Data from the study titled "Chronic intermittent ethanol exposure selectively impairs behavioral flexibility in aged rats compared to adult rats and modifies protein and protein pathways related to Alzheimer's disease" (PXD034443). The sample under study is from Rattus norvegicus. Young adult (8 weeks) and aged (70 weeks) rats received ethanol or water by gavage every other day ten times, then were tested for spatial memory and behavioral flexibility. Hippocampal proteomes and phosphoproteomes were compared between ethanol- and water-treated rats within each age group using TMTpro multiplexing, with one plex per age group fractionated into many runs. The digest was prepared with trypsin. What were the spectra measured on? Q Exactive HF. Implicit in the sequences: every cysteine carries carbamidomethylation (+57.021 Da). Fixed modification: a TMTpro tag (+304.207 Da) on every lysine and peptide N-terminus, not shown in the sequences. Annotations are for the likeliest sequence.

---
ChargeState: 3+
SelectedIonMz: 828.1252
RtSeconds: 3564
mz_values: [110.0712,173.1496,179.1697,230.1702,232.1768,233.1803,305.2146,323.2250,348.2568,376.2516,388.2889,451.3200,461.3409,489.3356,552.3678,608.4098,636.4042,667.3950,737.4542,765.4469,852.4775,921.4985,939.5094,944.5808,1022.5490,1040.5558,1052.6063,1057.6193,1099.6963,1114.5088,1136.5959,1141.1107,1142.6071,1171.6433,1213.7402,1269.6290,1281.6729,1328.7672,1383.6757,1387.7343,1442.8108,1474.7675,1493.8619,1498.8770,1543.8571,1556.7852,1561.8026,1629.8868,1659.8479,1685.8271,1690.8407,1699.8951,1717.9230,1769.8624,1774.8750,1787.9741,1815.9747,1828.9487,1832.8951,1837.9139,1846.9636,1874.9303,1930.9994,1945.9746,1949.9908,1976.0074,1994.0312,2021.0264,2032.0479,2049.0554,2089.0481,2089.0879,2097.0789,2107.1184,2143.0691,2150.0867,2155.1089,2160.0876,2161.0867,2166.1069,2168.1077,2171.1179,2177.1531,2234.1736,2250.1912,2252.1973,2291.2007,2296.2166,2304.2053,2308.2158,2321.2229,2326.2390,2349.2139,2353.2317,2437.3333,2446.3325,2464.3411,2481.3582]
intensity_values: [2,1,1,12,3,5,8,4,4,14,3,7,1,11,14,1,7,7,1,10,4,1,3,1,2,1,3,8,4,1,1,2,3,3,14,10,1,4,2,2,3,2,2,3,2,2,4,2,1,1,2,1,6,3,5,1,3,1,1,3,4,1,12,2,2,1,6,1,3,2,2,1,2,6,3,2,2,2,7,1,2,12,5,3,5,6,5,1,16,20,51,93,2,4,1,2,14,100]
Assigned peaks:
- y1, 451.3200
- y2, 552.3678
- y3, 667.3950
- y4, 1099.6963
- y5, 1213.7402
- y6, 1328.7672
- y7, 1442.8108
- y8, 1543.8571
- y10, 1717.9230
- y11, 1846.9636
- y12, 1994.0312
- y13, 2107.1184
- b1, 376.2516
- b2, 489.3356
- b3, 636.4042
- b4, 765.4469
- b5, 852.4775
- b6, 939.5094
- b7, 1040.5558
- b9, 1269.6290
- b10, 1383.6757
- b11, 1815.9747
- b12, 1930.9994
- b13, 2032.0479
- y11-H2O, 1828.9487
- y12-H2O, 1976.0074
- b6-H2O, 921.4985
- b7-H2O, 1022.5490
- b8-H2O, 1136.5959
- a1, 348.2568
- a2, 461.3409
- a3, 608.4098
- a4, 737.4542
- a11, 1787.9741
- intact tag, 305.2146
Leading candidate: ALFESSTNN[Deamidated]NKDTK (firm)
Modifications: deamidation on N9
Elemental formula: C89[13C]21H179N21[15N]6O36
Error: +0.2 ppm
Explained intensity: 28%
Bond coverage: 13 of 13
Observed mass: 2481.354 Da
Order not fixed by the main ion series: none